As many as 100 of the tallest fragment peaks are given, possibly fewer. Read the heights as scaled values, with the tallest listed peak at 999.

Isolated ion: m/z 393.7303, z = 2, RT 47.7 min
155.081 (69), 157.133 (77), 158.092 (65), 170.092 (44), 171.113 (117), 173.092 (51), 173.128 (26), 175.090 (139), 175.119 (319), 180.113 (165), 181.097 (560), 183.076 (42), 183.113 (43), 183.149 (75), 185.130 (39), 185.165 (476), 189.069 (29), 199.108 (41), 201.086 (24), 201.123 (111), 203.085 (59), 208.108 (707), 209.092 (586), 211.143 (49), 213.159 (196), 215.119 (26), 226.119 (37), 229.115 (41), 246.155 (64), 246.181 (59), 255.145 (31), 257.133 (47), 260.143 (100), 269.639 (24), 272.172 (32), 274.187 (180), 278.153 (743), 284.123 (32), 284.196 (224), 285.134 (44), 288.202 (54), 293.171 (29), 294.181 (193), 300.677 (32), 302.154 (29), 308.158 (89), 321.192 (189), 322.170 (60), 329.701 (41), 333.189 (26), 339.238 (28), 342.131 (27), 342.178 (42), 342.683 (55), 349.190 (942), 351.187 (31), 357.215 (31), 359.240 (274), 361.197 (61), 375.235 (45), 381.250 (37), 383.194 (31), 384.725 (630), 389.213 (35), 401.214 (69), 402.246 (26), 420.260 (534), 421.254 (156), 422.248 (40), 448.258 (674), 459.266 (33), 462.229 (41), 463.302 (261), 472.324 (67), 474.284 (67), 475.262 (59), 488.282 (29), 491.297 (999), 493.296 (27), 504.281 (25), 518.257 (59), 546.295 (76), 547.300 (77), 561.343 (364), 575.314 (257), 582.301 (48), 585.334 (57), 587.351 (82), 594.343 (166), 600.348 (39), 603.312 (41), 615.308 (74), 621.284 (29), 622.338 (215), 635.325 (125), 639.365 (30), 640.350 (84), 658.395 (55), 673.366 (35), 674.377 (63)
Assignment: QPIVAMK, probability 0.99
Modifications: none | Theoretical neutral mass: 785.4469 Da | Bonds covered: 6 of 6 | Neutral mass: 785.446 Da
Annotation: {"y2": 278.153, "y3": 349.190, "y4": 448.258, "y5": 561.343, "y6": 658.395, "y6^2": 329.701, "b2": 226.119, "b6": 640.350, "y2-H2O": 260.143, "b2-H2O": 208.108, "b2-NH3": 209.092, "b3-H2O": 321.192, "b4-H2O": 420.260, "b5-H2O": 491.297, "b6-H2O": 622.338, "parent-H2O^2": 384.725, "int. VA": 171.113, "int. AM-CO": 175.090, "int. PI-CO": 183.149, "int. IV-CO": 185.165, "int. AM": 203.085, "int. PI": 211.143, "int. IV": 213.159, "int. IVA": 284.196, "int. VAM": 302.154, "int. PIVA": 381.250}

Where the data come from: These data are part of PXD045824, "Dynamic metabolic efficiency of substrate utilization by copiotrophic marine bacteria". The study covers Alteromonas macleodii and Ruegeria pomeroyi DSS-3. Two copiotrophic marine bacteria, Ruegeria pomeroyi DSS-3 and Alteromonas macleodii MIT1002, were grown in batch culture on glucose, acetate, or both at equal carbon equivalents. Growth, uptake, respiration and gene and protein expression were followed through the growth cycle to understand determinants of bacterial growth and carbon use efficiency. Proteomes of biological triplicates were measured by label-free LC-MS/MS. The protein sample was treated with trypsin for digestion. The measurements were made on Orbitrap Fusion.